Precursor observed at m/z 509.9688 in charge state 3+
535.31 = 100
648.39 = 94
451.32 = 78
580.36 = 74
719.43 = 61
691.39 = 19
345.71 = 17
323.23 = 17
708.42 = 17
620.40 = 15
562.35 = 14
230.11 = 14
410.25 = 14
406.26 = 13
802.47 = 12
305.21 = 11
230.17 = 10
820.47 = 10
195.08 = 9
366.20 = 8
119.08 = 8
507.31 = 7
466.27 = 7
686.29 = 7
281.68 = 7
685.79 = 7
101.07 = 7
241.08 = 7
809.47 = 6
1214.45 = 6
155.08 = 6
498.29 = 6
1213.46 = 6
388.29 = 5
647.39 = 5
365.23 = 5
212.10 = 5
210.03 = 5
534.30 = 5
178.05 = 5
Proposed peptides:
* (+304.21)-TELATQEK(+304.21): almost certain, 99%
Modifications: a TMTpro tag on the N-terminus and a TMTpro tag on K8 | Theoretical neutral mass: 1526.8801 Da | Precursor mass error: +2.9 ppm | Share of listed intensity explained: 80% | Cleavages seen: 7 of 7 | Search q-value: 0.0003 | Organism: Mus musculus
Fragment ions: y1 451.32, y2 580.36, y3 708.42, y4 809.47, b1 406.26, b2 535.31, b3 648.39, b4 719.43, b5 820.47, y2-18 562.35, y2-18^2+ 281.68, y3-17 691.39, y3-18^2+ 345.71, b5-18 802.47, a2 507.31, a3 620.40, TQ-18 internal 212.10, TQ internal 230.11, imm Q 101.07, tag ion 305.21

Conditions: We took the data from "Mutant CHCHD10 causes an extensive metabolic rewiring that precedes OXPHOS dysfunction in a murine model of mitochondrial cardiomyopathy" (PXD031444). Organism of origin: Mus musculus. Experimental condition: material: heart. Protease for the digest: trypsin. Spectra were acquired by HCD fragmentation; the instrument was Orbitrap Fusion Lumos.